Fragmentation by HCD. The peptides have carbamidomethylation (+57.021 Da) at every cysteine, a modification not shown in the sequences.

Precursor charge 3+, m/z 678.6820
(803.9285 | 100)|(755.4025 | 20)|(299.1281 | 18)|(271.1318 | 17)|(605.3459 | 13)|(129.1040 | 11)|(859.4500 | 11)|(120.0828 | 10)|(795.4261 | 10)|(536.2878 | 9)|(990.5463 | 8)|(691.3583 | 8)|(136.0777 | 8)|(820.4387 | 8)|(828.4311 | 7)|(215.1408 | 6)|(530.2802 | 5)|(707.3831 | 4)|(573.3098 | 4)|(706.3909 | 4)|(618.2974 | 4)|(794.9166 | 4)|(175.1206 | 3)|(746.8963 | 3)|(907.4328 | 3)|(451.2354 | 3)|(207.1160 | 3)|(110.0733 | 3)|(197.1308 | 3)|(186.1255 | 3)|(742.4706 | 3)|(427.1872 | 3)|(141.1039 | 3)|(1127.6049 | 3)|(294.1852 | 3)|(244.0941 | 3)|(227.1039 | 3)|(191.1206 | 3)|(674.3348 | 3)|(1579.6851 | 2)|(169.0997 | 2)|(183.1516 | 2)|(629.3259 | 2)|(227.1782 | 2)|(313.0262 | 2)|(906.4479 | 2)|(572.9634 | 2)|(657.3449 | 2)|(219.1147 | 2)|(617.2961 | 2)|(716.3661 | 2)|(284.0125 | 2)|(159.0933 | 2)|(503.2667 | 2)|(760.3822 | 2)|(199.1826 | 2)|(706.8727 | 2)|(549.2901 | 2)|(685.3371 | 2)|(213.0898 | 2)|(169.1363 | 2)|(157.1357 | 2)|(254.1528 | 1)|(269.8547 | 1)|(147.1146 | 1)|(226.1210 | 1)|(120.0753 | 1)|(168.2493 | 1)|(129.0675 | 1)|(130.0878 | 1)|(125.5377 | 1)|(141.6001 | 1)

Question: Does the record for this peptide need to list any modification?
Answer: No, none.

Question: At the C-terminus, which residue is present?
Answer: That is arginine (R).

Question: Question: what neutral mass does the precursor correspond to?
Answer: M = (m/z − 1.00728) × 3 = 2033.024 Da.

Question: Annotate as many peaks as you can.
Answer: y1 +R = 175.1206; y5 = 605.3459; y6 +T = 706.3909; y7 +N = 820.4387; y9 +GL = 990.5463; y10 +H = 1127.6049; y12++ +GE = 657.3449; y13++ +V = 706.8727; y14++ +P = 755.4025; y15++ +P = 803.9285; y15-H2O++ = 794.9166; y16-NH3++ = 859.4500; internal PV-CO = 169.1363; internal PV = 197.1308; internal QP = 226.1210; internal PVG = 254.1528; internal PPV = 294.1852; immonium H = 110.0733; immonium F = 120.0828

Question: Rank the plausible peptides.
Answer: {"EGIQPPVGEHGLNTPFSVR": 0.90}

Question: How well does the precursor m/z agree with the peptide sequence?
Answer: Error -4.4 ppm vs. calculated m/z 678.6850.